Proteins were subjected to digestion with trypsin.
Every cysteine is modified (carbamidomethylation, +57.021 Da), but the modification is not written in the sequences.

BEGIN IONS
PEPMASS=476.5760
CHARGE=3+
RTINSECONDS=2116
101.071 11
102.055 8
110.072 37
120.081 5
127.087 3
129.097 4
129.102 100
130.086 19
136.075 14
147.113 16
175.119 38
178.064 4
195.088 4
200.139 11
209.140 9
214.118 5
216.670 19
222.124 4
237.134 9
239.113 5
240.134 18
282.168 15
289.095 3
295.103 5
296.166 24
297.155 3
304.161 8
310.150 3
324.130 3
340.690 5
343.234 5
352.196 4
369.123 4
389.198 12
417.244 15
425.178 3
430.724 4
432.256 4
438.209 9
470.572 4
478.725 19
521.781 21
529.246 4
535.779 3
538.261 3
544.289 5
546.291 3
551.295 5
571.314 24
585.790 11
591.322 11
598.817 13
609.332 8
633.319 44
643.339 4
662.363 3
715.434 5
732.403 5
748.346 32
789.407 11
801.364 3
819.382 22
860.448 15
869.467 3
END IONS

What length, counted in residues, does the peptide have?
It has 12 residues.

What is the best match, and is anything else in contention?
EKLTHAN[Deamidated]SEIER
Match probability: 0.99

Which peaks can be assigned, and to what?
102.055 -> a1, 110.072 -> imm H, 175.119 -> y1, 239.113 -> int(TH), 240.134 -> b2-H2O, 296.166 -> b5-H2O^2, 304.161 -> y2, 310.150 -> int(THA), 324.130 -> int(HAN[Deamidated]), 340.690 -> b6^2, 343.234 -> a3, 352.196 -> int(LTH), 389.198 -> b7-H2O^2, 417.244 -> y3, 425.178 -> int(THAN[Deamidated]), 470.572 -> parent-H2O^3, 478.725 -> y8^2, 529.246 -> y9^2, 546.291 -> y4, 585.790 -> y10^2, 591.322 -> b5-H2O, 609.332 -> b5, 633.319 -> y5, 662.363 -> b6-H2O, 748.346 -> y6, 819.382 -> y7

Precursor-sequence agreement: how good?
Calculated m/z: 476.5757; error: +0.7 ppm.